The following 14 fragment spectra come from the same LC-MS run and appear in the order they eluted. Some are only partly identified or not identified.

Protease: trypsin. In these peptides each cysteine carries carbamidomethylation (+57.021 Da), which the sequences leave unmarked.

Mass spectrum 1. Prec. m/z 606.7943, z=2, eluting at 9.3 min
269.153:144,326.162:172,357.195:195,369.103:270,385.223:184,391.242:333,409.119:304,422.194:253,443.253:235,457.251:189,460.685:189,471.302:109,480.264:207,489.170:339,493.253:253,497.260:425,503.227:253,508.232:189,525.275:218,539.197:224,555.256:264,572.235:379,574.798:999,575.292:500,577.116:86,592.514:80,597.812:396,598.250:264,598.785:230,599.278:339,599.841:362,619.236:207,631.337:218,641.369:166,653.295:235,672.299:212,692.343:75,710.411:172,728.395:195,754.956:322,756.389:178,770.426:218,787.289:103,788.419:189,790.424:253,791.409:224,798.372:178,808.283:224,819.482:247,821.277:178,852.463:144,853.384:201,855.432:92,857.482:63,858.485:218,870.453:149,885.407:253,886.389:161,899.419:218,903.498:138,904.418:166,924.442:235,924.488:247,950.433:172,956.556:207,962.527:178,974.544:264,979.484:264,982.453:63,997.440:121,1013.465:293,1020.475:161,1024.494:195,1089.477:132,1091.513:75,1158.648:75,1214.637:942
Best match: KAQDVVDM[Oxidation]YK 90%
Ion assignments: 572.235 -> y4, 885.407 -> y7, 1013.465 -> y8, 641.369 -> b6, 756.389 -> b7, 653.295 -> y5-H2O, 525.275 -> b5-NH3, 886.389 -> b8-NH3, 728.395 -> a7

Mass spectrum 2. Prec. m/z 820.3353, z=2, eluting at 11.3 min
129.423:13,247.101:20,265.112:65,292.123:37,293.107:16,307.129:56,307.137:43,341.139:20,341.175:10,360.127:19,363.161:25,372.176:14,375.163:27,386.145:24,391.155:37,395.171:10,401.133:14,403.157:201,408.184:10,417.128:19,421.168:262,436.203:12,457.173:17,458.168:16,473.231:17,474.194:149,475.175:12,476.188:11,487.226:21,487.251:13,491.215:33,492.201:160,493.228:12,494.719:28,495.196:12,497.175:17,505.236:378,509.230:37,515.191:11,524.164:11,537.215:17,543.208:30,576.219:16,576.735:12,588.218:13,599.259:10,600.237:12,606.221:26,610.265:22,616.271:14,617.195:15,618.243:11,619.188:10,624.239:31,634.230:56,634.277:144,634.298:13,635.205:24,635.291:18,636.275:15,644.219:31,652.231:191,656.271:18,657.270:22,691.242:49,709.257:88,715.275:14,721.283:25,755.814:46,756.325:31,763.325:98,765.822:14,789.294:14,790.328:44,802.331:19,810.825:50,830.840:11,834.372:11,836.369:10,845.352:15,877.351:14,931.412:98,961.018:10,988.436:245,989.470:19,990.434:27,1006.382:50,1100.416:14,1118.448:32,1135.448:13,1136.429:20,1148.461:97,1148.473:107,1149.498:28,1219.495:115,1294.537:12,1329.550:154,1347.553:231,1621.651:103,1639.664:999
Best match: EYQACGPAEEPTCK 99%
Ion assignments: 307.137 -> y2, 408.184 -> y3, 505.236 -> y4, 634.277 -> y5, 763.325 -> y6, 834.372 -> y7, 931.412 -> y8, 988.436 -> y9, 494.719 -> y9^2, 1148.473 -> y10, 1219.495 -> y11, 610.265 -> y11^2, 1347.553 -> y12, 755.814 -> y13^2, 293.107 -> b2, 421.168 -> b3, 492.201 -> b4, 652.231 -> b5, 709.257 -> b6, 877.351 -> b8, 1006.382 -> b9, 1135.448 -> b10, 391.155 -> y3-NH3, 487.226 -> y4-H2O, 616.271 -> y5-H2O, 1329.550 -> y12-H2O, 403.157 -> b3-H2O, 474.194 -> b4-H2O, 475.175 -> b4-NH3, 634.230 -> b5-H2O, 635.205 -> b5-NH3, 691.242 -> b6-H2O, 789.294 -> b7-NH3, 265.112 -> a2, 624.239 -> a5, 1639.664 -> p, 363.161 -> int YQA, 386.145 -> int ACGP

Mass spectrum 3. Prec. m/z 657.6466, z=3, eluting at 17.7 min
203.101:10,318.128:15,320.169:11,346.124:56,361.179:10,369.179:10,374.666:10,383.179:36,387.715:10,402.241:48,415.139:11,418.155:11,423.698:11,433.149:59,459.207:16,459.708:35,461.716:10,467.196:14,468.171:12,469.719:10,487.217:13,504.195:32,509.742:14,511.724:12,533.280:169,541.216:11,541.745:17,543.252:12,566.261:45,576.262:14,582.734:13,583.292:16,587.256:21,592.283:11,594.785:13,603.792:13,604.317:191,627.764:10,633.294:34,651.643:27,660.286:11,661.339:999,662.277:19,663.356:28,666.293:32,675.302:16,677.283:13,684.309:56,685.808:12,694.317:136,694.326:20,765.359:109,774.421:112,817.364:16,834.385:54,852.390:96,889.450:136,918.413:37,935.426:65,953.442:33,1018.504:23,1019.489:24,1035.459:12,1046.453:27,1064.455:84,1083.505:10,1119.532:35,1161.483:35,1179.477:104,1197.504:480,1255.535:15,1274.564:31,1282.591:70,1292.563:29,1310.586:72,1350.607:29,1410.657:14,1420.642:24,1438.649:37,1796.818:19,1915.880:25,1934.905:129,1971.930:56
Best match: VTHNNQASTEDIGAMQVR 99%
Ion assignments: 402.241 -> y3, 533.280 -> y4, 604.317 -> y5, 661.339 -> y6, 774.421 -> y7, 387.715 -> y7^2, 889.450 -> y8, 1018.504 -> y9, 509.742 -> y9^2, 1119.532 -> y10, 603.792 -> y11^2, 817.364 -> y15^2, 566.261 -> b5, 694.326 -> b6, 765.359 -> b7, 383.179 -> b7^2, 852.390 -> b8, 953.442 -> b9, 541.745 -> b10^2, 1197.504 -> b11, 1310.586 -> b12, 684.309 -> b13^2, 1438.649 -> b14, 1796.818 -> b17, 594.785 -> y11-H2O^2, 320.169 -> b3-H2O, 677.283 -> b6-NH3, 374.666 -> b7-NH3^2, 834.385 -> b8-H2O, 935.426 -> b9-H2O, 1064.455 -> b10-H2O, 1179.477 -> b11-H2O, 1292.563 -> b12-H2O, 1350.607 -> b13-NH3, 675.302 -> b13-H2O^2, 1420.642 -> b14-H2O, 1282.591 -> a12, 1410.657 -> a14, 651.643 -> p-H2O^3, 318.128 -> int STE, 346.124 -> int TED, 459.207 -> int TEDI, 467.196 -> int THNN

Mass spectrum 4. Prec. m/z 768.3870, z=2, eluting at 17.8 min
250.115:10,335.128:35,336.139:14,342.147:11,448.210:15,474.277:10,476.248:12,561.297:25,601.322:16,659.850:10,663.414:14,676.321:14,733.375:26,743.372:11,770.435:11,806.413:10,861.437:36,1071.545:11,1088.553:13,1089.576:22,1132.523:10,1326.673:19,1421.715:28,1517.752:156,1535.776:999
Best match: NGYLNIQATREEK 90%
Ion assignments: 561.297 -> y4, 733.375 -> y6, 861.437 -> y7, 1088.553 -> y9, 601.322 -> y10^2, 1421.715 -> y12, 335.128 -> b3, 448.210 -> b4, 1071.545 -> y9-NH3

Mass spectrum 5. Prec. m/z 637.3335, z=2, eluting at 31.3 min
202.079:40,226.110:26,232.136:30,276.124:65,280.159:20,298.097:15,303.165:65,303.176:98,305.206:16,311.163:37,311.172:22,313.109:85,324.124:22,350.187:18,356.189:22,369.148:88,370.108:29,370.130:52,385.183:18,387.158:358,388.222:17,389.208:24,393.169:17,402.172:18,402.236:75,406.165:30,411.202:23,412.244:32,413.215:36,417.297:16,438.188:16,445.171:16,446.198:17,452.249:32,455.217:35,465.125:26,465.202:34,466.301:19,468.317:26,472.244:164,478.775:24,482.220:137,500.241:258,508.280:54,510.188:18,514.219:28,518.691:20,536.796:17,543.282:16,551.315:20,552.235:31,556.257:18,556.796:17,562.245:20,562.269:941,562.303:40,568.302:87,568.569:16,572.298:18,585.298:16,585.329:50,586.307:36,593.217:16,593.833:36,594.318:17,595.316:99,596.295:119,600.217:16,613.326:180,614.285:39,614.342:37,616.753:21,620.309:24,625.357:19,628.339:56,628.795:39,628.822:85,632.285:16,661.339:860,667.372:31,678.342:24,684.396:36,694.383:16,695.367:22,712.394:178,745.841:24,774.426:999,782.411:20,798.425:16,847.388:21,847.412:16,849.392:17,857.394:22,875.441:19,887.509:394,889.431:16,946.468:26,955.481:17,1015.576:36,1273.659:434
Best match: SGGGQILVCVAGR 99%
Ion assignments: 232.136 -> y2, 303.176 -> y3, 402.236 -> y4, 562.269 -> y5, 661.339 -> y6, 774.426 -> y7, 887.509 -> y8, 1015.576 -> y9, 508.280 -> y9^2, 536.796 -> y10^2, 202.079 -> b3, 387.158 -> b5, 500.241 -> b6, 613.326 -> b7, 712.394 -> b8, 556.796 -> y11-NH3^2, 585.298 -> y12-NH3^2, 369.148 -> b5-H2O, 370.130 -> b5-NH3, 595.316 -> b7-H2O, 596.295 -> b7-NH3, 694.383 -> b8-H2O, 695.367 -> b8-NH3, 472.244 -> a6, 585.329 -> a7, 684.396 -> a8, 628.339 -> p-H2O^2, 628.822 -> p-NH3^2, 1273.659 -> p, 356.189 -> int GGQI

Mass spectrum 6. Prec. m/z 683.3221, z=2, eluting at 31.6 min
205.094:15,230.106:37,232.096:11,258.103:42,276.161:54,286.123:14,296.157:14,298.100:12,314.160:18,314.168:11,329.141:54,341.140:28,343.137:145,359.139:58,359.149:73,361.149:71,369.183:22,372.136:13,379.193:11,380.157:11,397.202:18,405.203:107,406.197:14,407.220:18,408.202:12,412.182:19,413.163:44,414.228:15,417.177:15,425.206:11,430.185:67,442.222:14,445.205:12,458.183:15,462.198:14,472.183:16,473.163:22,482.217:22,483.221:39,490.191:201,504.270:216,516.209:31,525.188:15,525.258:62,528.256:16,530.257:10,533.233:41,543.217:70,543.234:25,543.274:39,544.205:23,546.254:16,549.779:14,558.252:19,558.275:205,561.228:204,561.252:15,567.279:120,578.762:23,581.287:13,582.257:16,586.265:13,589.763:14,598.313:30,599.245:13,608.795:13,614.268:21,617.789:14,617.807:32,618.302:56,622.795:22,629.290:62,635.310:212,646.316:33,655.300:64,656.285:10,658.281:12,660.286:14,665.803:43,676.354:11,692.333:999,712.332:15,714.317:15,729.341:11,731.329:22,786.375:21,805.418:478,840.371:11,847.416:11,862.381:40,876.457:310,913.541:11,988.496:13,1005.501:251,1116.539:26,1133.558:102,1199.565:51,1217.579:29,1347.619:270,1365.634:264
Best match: MTQEALGMVETR 99%
Ion assignments: 276.161 -> y2, 405.203 -> y3, 504.270 -> y4, 635.310 -> y5, 692.333 -> y6, 805.418 -> y7, 876.457 -> y8, 1005.501 -> y9, 1133.558 -> y10, 567.279 -> y10^2, 617.807 -> y11^2, 361.149 -> b3, 490.191 -> b4, 561.228 -> b5, 731.329 -> b7, 862.381 -> b8, 1116.539 -> y10-NH3, 558.275 -> y10-H2O^2, 1217.579 -> y11-NH3, 608.795 -> y11-H2O^2, 343.137 -> b3-H2O, 472.183 -> b4-H2O, 473.163 -> b4-NH3, 543.217 -> b5-H2O, 544.205 -> b5-NH3, 714.317 -> b7-NH3, 462.198 -> a4, 533.233 -> a5, 1365.634 -> p, 296.157 -> int EAL-H2O, 314.168 -> int EAL, 329.141 -> int QEA, 417.177 -> int GMVE, 442.222 -> int QEAL

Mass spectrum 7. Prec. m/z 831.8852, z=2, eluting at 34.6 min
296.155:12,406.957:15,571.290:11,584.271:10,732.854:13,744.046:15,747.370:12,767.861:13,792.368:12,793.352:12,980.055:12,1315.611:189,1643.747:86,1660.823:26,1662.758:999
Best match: EAFPEAFHYANNPR 60%; something else 40%
Ion assignments: 571.290 -> y5, 1315.611 -> y11, 792.368 -> b7, 1662.758 -> p

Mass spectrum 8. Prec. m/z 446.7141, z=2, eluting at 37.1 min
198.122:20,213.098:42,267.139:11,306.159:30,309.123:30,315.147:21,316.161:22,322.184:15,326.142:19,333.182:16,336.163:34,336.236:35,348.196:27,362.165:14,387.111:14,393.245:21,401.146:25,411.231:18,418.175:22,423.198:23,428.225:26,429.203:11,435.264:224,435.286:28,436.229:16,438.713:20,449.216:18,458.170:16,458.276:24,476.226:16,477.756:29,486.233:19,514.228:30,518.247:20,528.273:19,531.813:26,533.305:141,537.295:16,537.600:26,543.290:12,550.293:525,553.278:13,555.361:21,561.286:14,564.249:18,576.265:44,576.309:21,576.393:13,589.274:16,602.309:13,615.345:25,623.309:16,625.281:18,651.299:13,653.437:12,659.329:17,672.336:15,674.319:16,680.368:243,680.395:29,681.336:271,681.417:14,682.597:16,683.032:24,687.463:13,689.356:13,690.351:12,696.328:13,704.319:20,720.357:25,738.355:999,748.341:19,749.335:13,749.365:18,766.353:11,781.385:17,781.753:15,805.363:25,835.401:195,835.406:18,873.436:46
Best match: GPGMDLFR 99%
Ion assignments: 322.184 -> y2, 435.264 -> y3, 550.293 -> y4, 681.336 -> y5, 738.355 -> y6, 835.406 -> y7, 458.170 -> b5, 267.139 -> y4-NH3^2, 401.146 -> int PGMD, 514.228 -> int PGMDL

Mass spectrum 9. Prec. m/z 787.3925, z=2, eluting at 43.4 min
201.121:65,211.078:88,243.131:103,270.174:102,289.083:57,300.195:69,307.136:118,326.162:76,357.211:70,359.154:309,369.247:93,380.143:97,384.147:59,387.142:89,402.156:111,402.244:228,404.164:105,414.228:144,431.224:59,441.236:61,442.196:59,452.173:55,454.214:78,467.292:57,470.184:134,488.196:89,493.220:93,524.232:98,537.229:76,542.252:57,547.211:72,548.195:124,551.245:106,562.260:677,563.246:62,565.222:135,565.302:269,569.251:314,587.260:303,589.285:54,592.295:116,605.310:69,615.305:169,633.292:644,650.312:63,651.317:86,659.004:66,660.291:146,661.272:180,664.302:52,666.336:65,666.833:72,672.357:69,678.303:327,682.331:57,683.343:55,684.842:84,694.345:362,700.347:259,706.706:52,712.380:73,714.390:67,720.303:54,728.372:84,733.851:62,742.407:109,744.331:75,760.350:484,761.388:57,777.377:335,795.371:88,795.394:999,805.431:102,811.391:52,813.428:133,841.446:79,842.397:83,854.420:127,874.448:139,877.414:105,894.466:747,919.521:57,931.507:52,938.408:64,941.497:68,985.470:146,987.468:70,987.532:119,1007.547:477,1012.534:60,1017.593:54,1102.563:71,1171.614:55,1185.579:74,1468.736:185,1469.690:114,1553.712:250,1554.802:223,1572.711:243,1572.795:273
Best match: ELTQDLLQAPSACK 99%
Ion assignments: 562.260 -> y5, 633.292 -> y6, 874.448 -> y8, 987.532 -> y9, 1102.563 -> y10, 666.336 -> y12^2, 243.131 -> b2, 587.260 -> b5, 700.347 -> b6, 813.428 -> b7, 941.497 -> b8, 1012.534 -> b9, 744.331 -> y7-NH3, 569.251 -> b5-H2O, 682.331 -> b6-H2O, 672.357 -> a6, 666.833 -> y12^2 M+1

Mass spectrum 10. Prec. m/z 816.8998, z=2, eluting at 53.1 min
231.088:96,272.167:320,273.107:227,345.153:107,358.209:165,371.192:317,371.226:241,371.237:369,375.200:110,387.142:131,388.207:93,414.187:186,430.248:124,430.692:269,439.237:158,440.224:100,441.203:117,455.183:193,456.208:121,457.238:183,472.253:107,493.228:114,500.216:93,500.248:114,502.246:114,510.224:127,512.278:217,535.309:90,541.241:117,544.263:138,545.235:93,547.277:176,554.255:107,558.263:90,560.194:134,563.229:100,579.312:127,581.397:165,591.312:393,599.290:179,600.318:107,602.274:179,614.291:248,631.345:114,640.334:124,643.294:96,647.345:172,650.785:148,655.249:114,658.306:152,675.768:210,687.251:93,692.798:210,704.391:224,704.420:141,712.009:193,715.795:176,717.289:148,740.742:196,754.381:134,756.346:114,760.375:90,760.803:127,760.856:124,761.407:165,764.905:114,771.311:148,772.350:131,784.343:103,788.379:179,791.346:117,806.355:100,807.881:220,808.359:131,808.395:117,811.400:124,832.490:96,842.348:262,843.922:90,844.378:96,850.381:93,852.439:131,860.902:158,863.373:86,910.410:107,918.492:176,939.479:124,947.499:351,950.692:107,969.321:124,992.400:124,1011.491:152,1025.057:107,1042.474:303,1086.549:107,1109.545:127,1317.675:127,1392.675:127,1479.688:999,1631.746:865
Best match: IQEEWDQIGYVPR 90%
Ion assignments: 272.167 -> y2, 371.237 -> y3, 704.420 -> y6, 947.499 -> y8, 760.375 -> y12^2, 371.192 -> b3, 1042.474 -> b8, 808.395 -> p-NH3^2

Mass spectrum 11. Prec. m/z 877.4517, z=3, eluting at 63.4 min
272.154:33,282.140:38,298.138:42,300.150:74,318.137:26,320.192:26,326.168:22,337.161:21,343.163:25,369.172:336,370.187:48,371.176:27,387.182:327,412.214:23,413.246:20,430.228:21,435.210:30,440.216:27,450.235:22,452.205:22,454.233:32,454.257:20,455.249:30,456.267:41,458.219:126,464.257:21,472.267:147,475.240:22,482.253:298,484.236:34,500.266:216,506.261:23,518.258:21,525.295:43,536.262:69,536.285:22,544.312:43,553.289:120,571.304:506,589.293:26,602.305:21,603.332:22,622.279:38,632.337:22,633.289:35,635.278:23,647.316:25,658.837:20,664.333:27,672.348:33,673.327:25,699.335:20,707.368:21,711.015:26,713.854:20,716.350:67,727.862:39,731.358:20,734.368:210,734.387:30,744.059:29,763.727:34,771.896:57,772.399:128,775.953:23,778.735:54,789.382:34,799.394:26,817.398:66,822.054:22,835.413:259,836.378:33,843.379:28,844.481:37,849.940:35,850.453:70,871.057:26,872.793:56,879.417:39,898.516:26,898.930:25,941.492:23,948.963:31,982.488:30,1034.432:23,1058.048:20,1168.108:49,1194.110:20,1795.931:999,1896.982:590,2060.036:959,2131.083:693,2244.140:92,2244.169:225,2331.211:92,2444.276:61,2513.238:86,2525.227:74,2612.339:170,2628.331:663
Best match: DALSLAYTPGVAQPCLEIQKDVNK 90%
Ion assignments: 475.240 -> y4, 603.332 -> y5, 844.481 -> y7, 672.348 -> y11^2, 771.896 -> y13^2, 849.940 -> y15^2, 1795.931 -> y16, 1896.982 -> y17, 2060.036 -> y18, 2131.083 -> y19, 2244.169 -> y20, 2331.211 -> y21, 2444.276 -> y22, 300.150 -> b3, 387.182 -> b4, 500.266 -> b5, 571.304 -> b6, 734.368 -> b7, 835.413 -> b8, 458.219 -> y4-NH3, 727.862 -> y12-NH3^2, 282.140 -> b3-H2O, 369.172 -> b4-H2O, 482.253 -> b5-H2O, 553.289 -> b6-H2O, 716.350 -> b7-H2O, 817.398 -> b8-H2O, 272.154 -> a3

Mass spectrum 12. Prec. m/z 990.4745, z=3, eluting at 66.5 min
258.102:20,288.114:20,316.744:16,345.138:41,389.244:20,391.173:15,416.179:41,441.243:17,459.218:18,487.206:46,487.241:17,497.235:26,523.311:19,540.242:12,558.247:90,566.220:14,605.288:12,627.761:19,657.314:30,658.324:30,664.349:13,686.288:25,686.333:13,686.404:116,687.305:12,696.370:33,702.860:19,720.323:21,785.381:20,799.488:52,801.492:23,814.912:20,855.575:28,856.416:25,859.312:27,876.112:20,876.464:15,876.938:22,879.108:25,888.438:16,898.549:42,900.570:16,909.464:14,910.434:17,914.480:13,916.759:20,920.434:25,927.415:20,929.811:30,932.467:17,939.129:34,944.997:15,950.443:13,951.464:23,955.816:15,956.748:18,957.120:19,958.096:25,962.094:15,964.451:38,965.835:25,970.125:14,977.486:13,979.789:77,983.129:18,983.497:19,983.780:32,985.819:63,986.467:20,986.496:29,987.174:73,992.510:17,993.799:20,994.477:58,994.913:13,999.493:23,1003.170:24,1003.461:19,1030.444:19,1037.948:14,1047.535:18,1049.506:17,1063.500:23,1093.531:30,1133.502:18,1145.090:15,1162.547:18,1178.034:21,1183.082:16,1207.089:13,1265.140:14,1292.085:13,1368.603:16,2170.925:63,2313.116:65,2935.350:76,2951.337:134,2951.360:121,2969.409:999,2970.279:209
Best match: GTDAAAAVQASYDDDKTDEFVLPTVIEK 90%
Ion assignments: 389.244 -> y3, 686.404 -> y6, 799.488 -> y7, 898.549 -> y8, 523.311 -> y9^2, 932.467 -> y16^2, 2313.116 -> y20, 345.138 -> b4, 416.179 -> b5, 487.206 -> b6, 558.247 -> b7, 657.314 -> b8, 785.381 -> b9, 856.416 -> b10, 2170.925 -> b21, 540.242 -> b7-H2O, 1133.502 -> b22-H2O^2, 459.218 -> a6, 2969.409 -> p

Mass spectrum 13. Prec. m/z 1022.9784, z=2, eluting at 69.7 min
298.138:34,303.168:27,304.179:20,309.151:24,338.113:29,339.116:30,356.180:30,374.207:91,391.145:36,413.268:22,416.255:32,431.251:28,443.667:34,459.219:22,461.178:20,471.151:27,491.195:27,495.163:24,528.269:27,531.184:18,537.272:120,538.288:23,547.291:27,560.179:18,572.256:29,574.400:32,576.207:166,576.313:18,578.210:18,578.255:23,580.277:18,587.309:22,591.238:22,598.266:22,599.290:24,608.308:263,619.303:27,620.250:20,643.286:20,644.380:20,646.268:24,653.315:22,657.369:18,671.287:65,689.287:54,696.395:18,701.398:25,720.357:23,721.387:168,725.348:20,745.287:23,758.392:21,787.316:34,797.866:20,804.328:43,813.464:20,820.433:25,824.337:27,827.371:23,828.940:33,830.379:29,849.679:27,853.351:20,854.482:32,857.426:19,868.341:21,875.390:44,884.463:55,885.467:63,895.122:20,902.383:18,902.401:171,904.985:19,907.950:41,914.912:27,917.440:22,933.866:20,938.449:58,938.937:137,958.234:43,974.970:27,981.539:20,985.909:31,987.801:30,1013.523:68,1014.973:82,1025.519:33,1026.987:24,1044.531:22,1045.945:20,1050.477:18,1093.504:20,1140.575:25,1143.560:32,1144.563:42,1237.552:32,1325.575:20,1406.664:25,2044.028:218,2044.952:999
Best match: ACTQDLNVMQYIAYAQR 99%
Ion assignments: 374.207 -> y3, 537.272 -> y4, 608.308 -> y5, 721.387 -> y6, 884.463 -> y7, 1143.560 -> y9, 461.178 -> b4, 576.207 -> b5, 689.287 -> b6, 902.401 -> b8, 671.287 -> b6-H2O, 2044.952 -> p, 1144.563 -> y9 M+1

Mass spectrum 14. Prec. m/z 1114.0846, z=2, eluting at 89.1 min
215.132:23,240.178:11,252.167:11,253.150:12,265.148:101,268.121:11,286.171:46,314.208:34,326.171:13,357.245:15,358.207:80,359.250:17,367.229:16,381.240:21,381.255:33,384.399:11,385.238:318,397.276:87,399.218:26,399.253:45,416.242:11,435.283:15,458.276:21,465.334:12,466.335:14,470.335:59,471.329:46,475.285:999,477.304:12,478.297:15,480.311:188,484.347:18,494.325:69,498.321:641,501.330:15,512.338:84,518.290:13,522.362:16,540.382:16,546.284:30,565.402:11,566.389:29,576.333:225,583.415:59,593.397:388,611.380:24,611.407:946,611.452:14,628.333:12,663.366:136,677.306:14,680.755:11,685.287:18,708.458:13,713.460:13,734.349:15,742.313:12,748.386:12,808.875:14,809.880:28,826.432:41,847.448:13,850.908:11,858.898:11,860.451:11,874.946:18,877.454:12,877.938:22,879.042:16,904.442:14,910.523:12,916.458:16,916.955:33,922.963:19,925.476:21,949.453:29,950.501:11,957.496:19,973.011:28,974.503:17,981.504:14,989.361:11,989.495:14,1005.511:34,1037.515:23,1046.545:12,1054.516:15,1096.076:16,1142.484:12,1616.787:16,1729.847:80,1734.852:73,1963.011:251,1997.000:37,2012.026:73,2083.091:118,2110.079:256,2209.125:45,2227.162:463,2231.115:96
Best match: TIVALLPDSGDRYYSTPLFV 99%
Ion assignments: 475.285 -> y4, 576.333 -> y5, 663.366 -> y6, 826.432 -> y7, 989.495 -> y8, 1616.787 -> y14, 808.875 -> y14^2, 1729.847 -> y15, 957.496 -> y17^2, 314.208 -> b3, 385.238 -> b4, 498.321 -> b5, 611.407 -> b6, 708.458 -> b7, 910.523 -> b9, 925.476 -> b17^2, 1963.011 -> b18, 2110.079 -> b19, 367.229 -> b4-H2O, 480.311 -> b5-H2O, 593.397 -> b6-H2O, 1734.852 -> b16-H2O, 916.458 -> b17-H2O^2, 916.955 -> b17-NH3^2, 973.011 -> b18-H2O^2, 1046.545 -> b19-H2O^2, 470.335 -> a5, 583.415 -> a6, 2227.162 -> p, 326.171 -> int LPD